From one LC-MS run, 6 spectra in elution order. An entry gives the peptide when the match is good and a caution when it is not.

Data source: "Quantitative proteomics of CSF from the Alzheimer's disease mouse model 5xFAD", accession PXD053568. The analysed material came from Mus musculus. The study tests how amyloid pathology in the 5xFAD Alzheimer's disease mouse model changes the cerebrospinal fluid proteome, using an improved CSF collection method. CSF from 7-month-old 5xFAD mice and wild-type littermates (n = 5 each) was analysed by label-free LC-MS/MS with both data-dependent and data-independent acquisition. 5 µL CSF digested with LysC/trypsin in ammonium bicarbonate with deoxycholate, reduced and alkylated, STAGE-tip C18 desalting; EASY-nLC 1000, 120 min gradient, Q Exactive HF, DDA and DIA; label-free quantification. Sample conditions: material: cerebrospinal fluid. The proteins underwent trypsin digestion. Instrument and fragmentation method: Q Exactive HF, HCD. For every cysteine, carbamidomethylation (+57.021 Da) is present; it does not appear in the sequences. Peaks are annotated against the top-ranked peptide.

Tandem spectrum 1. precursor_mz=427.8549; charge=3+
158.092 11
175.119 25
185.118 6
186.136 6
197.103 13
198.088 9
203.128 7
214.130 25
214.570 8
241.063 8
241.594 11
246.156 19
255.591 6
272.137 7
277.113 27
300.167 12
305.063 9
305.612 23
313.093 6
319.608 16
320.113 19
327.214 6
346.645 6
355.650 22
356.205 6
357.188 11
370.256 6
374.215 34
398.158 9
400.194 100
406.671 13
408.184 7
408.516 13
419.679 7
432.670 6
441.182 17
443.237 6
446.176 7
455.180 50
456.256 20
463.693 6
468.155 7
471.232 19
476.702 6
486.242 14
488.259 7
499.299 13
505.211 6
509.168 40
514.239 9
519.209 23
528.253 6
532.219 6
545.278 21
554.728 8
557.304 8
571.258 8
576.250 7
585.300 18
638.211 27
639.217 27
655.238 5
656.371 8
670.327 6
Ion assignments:
  175.12 y1 +R
  246.16 y2 +A
  374.22 y3 +Q
  488.26 y4 +N
  545.28 y5 +G
  214.13 b2 +GR
  327.21 b3 +L
  509.17 b4 +E(fe)
  638.21 b5 +E
  319.61 b5^2
  158.09 y1-NH3
  356.21 y3-H2O
  357.19 y3-NH3
  471.23 y4-NH3
  528.25 y5-NH3
  197.10 b2-NH3
  186.14 a2
Hits:
1) GRLEEVGNQAR with an iron(III) ion in place of three protons (+52.911 Da) (unlocalised) [90%]

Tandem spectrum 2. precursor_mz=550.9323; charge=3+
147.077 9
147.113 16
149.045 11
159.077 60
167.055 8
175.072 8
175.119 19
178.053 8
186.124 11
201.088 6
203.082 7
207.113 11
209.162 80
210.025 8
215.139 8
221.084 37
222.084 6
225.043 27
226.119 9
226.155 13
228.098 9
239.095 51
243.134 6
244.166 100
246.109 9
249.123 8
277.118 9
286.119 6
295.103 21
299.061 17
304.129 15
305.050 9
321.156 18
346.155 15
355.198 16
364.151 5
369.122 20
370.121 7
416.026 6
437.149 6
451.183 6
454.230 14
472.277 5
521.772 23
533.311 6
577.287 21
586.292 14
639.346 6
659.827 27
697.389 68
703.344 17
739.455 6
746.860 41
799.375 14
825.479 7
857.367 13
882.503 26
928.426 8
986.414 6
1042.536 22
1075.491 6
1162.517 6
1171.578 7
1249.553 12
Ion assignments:
  147.11 y1 +K
  244.17 y2 +P
  472.28 y4 +VE
  697.39 y6 +PQ
  825.48 y7 +K
  882.50 y8 +G
  1042.54 y9 +C
  521.77 y9^2
  1171.58 y10 +E
  586.29 y10^2
  659.83 y11^2 +F
  703.34 y12^2 +S
  746.86 y13^2 +S
  159.08 b2 +SA
  246.11 b3 +S
  226.16 y2-H2O
  355.20 y3-H2O
  577.29 y10-H2O^2
  228.10 b3-H2O
  147.08 SS-CO internal
  175.07 SS internal
  186.12 GK internal
  226.12 PQ internal
  249.12 FE-CO internal
  277.12 FE internal
  346.16 CGK internal
  364.15 SFE internal
  437.15 FEC internal
  451.18 SSFE internal
  454.23 PQVE internal
Hits:
1) SASSFECGKPQVEPK [99%]

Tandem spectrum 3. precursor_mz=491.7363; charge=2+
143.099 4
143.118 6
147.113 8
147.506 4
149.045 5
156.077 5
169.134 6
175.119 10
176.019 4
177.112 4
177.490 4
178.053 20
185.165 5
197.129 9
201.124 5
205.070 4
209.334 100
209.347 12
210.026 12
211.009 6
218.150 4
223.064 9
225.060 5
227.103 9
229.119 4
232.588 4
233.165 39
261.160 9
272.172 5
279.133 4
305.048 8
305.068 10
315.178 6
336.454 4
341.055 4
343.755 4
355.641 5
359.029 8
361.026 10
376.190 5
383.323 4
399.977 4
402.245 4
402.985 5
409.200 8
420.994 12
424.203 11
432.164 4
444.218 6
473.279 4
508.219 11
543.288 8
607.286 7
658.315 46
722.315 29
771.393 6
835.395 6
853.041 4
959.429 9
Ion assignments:
  147.11 y1 +K
  607.29 y5
  722.32 y6 +D
  835.40 y7 +I
  261.16 b2 +FI
  376.19 b3 +D
  409.20 y7-H2O^2
  233.17 a2
Hits:
1) FIDEHATK plus a sodium ion in place of a proton (+21.982 Da), site not determined [90%]

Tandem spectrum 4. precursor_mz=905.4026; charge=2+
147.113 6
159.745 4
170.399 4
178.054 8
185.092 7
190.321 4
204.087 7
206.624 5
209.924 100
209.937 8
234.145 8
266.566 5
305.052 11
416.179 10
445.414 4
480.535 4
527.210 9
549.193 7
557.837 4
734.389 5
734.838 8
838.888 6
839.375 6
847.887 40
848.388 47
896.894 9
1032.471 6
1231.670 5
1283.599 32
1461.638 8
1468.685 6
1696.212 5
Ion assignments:
  147.11 y1 +K
  234.15 y2 +S
  1283.60 y13
  1468.69 y15 +GQ
  734.84 y15^2
  847.89 y17^2 +PE
  527.21 b5
  1461.64 b15
  838.89 y17-H2O^2
  839.38 y17-NH3^2
  185.09 a2
  896.89 parent-NH3^2
  848.39 y17^2+i
Hits:
1) DPEGQPGGELMLGGTDSK plus a sodium ion in place of a proton (+21.982 Da), site not determined [40%]

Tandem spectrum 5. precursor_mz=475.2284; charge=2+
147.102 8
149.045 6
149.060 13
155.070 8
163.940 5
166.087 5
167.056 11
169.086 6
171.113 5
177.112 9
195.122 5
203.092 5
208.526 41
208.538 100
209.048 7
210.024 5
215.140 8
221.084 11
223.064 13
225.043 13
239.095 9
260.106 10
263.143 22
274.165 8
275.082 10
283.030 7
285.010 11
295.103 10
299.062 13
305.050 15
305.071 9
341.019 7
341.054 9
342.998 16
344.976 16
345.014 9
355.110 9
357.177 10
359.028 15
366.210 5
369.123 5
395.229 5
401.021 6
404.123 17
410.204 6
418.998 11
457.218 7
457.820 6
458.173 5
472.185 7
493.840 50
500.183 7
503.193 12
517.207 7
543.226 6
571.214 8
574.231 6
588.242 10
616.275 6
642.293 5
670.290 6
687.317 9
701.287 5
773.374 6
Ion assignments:
  263.14 y2 +ML
  260.11 b2 +VC
  503.19 b4 +NE
  616.28 b5 +L
  687.32 b6 +A
  670.29 b6-NH3
Hits:
1) VCNELAML [50%]

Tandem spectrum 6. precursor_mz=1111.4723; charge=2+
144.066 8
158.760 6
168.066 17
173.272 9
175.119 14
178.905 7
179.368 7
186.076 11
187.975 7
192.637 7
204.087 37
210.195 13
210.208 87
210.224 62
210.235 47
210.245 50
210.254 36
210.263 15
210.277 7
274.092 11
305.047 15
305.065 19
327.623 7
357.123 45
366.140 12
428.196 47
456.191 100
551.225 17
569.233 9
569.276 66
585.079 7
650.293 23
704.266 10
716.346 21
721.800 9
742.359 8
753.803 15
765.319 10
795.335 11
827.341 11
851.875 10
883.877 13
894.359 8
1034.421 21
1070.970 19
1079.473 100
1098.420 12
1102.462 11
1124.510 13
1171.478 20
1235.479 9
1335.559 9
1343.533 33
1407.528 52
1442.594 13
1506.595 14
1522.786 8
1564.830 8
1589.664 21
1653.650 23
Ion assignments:
  175.12 y1 +R
  551.23 y4 +TCD
  650.29 y5 +V
  765.32 y6 +D
  894.36 y7 +E
  1098.42 y9 +GM(ox)
  1235.48 y10 +H
  1407.53 y12 +GD
  704.27 y12^2
  1506.60 y13 +V
  753.80 y13^2
  1653.65 y14 +F
  827.34 y14^2
  883.88 y15^2 +I
  357.12 b3 +CVN(-nh3)
  456.19 b4 +V
  569.28 b5 +I
  716.35 b6 +F
  1124.51 b10
  1034.42 y9-CH4SO
  1171.48 y10-CH4SO
  1343.53 y12-CH4SO
  1442.59 y13-CH4SO
  721.80 y13-CH4SO^2
  1589.66 y14-CH4SO
  795.34 y14-CH4SO^2
  851.88 y15-CH4SO^2
  428.20 a4
  1079.47 parent-CH4SO^2
  1102.46 parent-H2O^2
Hits:
1) CVN(-nh3)VIFVGDHGM(ox)EDVTCDR [75%]